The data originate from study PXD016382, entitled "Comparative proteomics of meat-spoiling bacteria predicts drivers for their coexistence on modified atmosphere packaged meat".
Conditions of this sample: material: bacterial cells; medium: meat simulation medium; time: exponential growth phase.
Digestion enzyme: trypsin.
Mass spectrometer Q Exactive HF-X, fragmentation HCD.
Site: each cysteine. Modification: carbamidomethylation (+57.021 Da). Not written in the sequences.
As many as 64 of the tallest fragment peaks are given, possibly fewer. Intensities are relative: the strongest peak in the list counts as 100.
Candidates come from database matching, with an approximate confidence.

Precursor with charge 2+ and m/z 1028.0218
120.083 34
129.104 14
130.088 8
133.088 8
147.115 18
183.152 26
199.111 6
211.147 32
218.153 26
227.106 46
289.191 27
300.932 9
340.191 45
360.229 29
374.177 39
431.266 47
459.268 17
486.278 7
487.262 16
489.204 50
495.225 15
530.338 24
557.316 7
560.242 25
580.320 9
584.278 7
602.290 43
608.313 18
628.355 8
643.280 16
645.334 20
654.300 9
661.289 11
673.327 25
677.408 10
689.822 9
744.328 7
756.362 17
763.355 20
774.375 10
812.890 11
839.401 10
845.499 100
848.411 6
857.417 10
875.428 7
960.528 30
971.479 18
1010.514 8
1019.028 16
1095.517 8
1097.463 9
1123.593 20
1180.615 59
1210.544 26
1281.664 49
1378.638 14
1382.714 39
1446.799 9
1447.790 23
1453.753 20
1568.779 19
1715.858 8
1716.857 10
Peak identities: 147.115 y1, 218.153 y2, 289.191 y3, 360.229 y4, 431.266 y5, 530.338 y6, 677.408 y7, 845.499 y9, 960.528 y10, 1123.593 y11, 1180.615 y12, 1281.664 y13, 1382.714 y14, 1453.753 y15, 1568.779 y16, 1715.858 y17, 971.479 y19^2, 211.147 b2, 340.191 b3, 487.262 b4, 602.290 b5, 673.327 b6, 774.375 b7, 875.428 b8, 1095.517 b10, 1210.544 b11, 1378.638 b13, 129.104 y1-H2O, 130.088 y1-NH3, 584.278 b5-H2O, 756.362 b7-H2O, 857.417 b8-H2O, 183.152 a2, 459.268 a4, 645.334 a6, 199.111 int(PE-CO), 227.106 int(PE), 374.177 int(PEF), 486.278 int(PAFVA), 489.204 int(PEFD), 557.316 int(PAFVAA), 560.242 int(PEFDA), 661.289 int(PEFDAT), 120.083 Imm-F, 1716.857 y17+i
Best candidate: LPEFDATTGYDPAFVAAAAK
Certainty: very high
Monoisotopic mass: 2053.9997 Da
Mass error: +14.3 ppm
Matched intensity: 84%
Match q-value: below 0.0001
Protein: Foldase protein PrsA (prsA, A0AAW8RA13)
Position in protein: 184-203
Species: Carnobacterium divergens